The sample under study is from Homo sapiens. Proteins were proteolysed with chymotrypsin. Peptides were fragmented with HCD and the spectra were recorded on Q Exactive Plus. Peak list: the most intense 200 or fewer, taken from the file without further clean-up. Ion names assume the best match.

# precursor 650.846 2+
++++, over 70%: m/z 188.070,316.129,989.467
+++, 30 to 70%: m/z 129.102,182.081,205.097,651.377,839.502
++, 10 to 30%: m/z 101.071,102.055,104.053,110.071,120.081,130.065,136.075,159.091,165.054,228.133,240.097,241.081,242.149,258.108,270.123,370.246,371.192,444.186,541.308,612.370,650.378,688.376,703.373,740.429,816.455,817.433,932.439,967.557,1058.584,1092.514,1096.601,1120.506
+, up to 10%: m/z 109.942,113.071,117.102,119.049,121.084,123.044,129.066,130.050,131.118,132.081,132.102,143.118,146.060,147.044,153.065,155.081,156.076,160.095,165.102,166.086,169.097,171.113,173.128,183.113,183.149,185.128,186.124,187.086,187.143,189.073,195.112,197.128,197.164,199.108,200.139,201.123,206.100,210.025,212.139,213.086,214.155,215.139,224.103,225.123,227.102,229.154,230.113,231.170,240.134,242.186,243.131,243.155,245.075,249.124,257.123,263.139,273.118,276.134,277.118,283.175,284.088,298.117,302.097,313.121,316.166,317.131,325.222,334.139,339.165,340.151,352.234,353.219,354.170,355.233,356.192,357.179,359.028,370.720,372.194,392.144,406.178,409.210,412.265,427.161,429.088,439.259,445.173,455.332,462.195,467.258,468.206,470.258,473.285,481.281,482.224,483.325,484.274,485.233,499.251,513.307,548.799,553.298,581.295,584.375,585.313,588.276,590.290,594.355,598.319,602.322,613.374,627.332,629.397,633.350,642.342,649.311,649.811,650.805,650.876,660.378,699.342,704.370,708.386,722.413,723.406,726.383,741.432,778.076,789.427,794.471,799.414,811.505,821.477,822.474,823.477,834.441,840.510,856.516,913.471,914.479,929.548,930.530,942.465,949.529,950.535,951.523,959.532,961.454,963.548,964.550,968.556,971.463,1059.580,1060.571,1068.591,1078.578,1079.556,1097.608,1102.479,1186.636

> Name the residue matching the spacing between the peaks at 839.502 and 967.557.
Gap: 128.055 | Match: glutamine (Q) | Residue mass: 128.059

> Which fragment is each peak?
316.13 [y2-H2O], 205.10 [y1], 839.50 [b7], 740.43 [b6], 159.09 [immonium W], 371.19 [internal-QLE], 967.56 [b8], 101.07 [immonium Q], 102.06 [immonium E], 1096.60 [b9], 612.37 [b5], 444.19 [y3-H2O], 370.25 [b3], 357.18 [internal-EQV], 840.51 [b7 isotope], 334.14 [y2], 950.54 [b8-NH3], 370.72 [b6 2+], 968.56 [b8 isotope], 723.41 [b6-NH3], 1097.61 [b9 isotope], 483.33 [b4], 811.51 [a7], 317.13 [y2-H2O isotope], 741.43 [b6 isotope], 822.47 [b7-NH3], 339.17 [internal-EQV-H2O], 484.27 [b8 2+], 462.20 [y3], 1079.56 [b9-NH3], 499.25 [internal-QLEQ], 372.19 [internal-QLE isotope], 455.33 [a4], 722.41 [b6-H2O], 206.10 [y1 isotope], 242.19 [b2], 356.19 [internal-QVQ], 485.23 [internal-EQVQ], 821.48 [b7-H2O], 187.09 [y1-H2O], 470.26 [internal-LEQV], 594.36 [b5-H2O], 584.38 [a5], 352.23 [b3-H2O], 355.23 [internal-IQL], 160.10 [immonium W isotope], 823.48 [b7-NH3 isotope], 445.17 [y3-NH3], 353.22 [b3-NH3], 613.37 [b5 isotope], 548.80 [b9 2+], 1078.58 [b9-H2O], 642.34 [p-NH3 2+]

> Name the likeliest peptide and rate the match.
{"KIQLEQVQEW": 0.99}

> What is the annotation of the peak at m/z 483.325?
m/z 483.325 represents b4, namely the first 4 residues (KIQL), charge 1+.

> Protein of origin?
Dynactin subunit 1 (DCTN1, Q14203), residues 252 to 261.